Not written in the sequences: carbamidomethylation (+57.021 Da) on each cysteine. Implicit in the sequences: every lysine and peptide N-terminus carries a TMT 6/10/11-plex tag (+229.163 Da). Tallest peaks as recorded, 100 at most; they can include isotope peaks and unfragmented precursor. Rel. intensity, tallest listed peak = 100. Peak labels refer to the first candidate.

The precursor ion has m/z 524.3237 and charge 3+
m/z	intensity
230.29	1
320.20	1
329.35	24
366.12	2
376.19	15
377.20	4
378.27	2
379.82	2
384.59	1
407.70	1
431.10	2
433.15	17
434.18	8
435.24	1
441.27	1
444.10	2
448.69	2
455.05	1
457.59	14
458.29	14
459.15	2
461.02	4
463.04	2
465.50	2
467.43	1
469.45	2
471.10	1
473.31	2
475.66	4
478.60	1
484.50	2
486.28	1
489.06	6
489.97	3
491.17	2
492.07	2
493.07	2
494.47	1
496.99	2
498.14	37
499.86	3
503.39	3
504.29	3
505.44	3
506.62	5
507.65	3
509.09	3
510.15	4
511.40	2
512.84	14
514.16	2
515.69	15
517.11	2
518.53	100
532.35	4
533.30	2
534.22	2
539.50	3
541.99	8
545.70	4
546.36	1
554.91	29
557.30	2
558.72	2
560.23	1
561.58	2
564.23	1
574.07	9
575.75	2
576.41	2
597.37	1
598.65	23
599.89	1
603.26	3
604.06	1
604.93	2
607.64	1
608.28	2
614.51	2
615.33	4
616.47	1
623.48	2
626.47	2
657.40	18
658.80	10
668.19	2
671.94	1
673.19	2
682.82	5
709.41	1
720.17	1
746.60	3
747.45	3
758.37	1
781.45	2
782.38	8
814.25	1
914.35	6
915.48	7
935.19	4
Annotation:
mz,ion
518.53,p-H2O^3
329.35,y4^2
598.65,b10^2
657.40,y4
376.19,y1
457.59,b7^2
914.35,b7
377.20,y1 isotope
379.82,y5^2
Sequence: APSISQTPALK (0.98)
PTMs: only the fixed ones
Matched intensity: 37%
From protein: Phospholipase DDHD1 (Ddhd1, Q80YA3)
Organism: Mus musculus
Precursor neutral mass: 1569.949 Da

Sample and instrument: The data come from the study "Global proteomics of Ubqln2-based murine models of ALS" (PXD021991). The study covers Homo sapiens and Mus musculus. Urea lysis, reduction/alkylation, methanol-chloroform precipitation, LysC/trypsin digestion, TMT10-plex labelling, basic-pH reversed-phase fractionation (12 fractions), nanoLC C18 with SPS-MS3 on an Orbitrap Fusion. Sample details: material: hippocampus; tmt channels: Ubqln2 knockout and wild type littermates mixed; method: TMT10-plex SPS-MS3, Orbitrap Fusion; fraction: 12. Digest: trypsin. Fragmentation | CID. Low-resolution MS/MS; allow 0.5 m/z on fragment masses.